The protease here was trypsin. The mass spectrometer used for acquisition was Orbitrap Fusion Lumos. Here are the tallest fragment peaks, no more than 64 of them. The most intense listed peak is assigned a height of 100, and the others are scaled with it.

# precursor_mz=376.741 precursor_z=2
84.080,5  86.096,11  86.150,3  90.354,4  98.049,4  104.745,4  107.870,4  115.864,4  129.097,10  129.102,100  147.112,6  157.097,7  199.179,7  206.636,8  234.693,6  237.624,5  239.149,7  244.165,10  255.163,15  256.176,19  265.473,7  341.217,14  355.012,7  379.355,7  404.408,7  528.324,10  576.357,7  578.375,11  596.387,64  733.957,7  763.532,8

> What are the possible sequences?
GVVRPPK - highly likely

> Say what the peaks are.
ion	m/z
a2	129.102
y5	596.387
internal VR	256.176
b5²⁺	255.163
y3	341.217
y2	244.165
b4²⁺	206.636
b2	157.097
y1	147.112
immonium K-NH3	84.080

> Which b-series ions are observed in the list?
b2, b4 and b5.

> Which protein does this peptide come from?
Transcription termination factor Rho (rho, A5FAW0), residues 288 to 294.